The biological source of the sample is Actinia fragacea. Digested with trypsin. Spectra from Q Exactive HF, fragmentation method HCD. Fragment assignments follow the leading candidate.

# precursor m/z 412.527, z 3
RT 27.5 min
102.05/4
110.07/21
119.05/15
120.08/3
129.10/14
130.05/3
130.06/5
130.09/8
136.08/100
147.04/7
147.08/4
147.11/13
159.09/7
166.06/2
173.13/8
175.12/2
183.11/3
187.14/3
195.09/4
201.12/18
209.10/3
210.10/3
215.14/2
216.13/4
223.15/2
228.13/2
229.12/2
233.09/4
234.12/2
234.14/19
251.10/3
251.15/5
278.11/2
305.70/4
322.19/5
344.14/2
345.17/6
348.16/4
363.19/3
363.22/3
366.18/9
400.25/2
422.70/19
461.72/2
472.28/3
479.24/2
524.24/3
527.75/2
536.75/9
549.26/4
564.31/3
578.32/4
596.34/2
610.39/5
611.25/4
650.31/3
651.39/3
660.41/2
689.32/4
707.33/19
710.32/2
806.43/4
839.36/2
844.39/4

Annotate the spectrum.
y1 = 147.11, y2 = 234.14, y3 = 363.19, y4 = 549.26, y5 = 650.31, y6 = 707.33, y7 = 844.39, y7²⁺ = 422.70, y8²⁺ = 479.24, y9²⁺ = 536.75, y1-H2O = 129.10, y1-NH3 = 130.09, y2-H2O = 216.13, y3-H2O = 345.17, y6-H2O = 689.32, y9-H2O²⁺ = 527.75, a2 = 251.10, int(HG) = 195.09, int(DL-CO) = 201.12, int(LH-CO) = 223.15, int(DL) = 229.12, int(LH) = 251.15, int(DLH) = 366.18, E immonium = 102.05, H immonium = 110.07, Y immonium = 136.08, W immonium = 159.09

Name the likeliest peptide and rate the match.
YDLHGTWESK (high)

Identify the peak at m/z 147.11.
m/z: 147.11 | Ion: y1 | Description: the last residue (K), charge 1+

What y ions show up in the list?
y1, y2, y3, y4, y5, y6, y7, y8 and y9.

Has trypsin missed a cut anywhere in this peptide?
None present.